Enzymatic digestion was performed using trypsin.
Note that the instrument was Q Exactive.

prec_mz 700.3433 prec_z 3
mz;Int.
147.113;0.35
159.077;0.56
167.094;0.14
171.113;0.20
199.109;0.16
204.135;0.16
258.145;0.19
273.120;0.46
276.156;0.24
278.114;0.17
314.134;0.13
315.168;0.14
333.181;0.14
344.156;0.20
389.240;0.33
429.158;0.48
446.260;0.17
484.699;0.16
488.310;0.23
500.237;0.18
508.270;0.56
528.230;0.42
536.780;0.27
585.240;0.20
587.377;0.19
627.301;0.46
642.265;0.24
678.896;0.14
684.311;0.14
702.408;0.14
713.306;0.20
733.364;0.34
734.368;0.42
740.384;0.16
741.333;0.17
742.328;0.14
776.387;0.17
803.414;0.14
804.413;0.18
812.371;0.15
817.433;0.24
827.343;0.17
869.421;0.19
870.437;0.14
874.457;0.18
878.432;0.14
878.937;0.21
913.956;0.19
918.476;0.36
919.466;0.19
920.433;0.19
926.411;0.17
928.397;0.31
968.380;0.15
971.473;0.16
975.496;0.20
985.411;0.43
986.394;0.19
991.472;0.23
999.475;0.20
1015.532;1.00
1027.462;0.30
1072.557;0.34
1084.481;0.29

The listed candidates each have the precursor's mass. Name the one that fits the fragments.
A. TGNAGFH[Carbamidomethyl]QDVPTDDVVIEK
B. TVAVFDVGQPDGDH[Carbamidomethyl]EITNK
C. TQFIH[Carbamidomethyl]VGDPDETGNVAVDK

Answer A: TGNAGFH[Carbamidomethyl]QDVPTDDVVIEK. For the b and y ions, the match counts are 20 for A, 4 for B and 3 for C.

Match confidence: probable, 85%
Next best: TGNAGFHQD[Carbamidomethyl]VPTDDVVIEK [unlikely, 5%]
Explained peaks (first sequence): 147.113 (y1), 276.156 (y2), 389.240 (y3), 488.310 (y4), 587.377 (y5), 702.408 (y6), 817.433 (y7), 918.476 (y8), 1015.532 (y9), 508.270 (y9^2), 776.387 (y13^2), 878.432 (y15^2), 913.956 (y16^2), 999.475 (y18^2), 159.077 (b2), 273.120 (b3), 344.156 (b4), 742.328 (b7), 985.411 (b9), 1084.481 (b10), 258.145 (y2-H2O), 869.421 (y15-H2O^2), 968.380 (b9-NH3), 484.699 (b9-NH3^2), 171.113 (int. PT-CO), 199.109 (int. PT), 314.134 (int. PTD), 528.230 (int. PTDDV), 585.240 (int. FH[Carbamidomethyl]QD), 627.301 (int. PTDDVV), 878.937 (y15^2 isotope)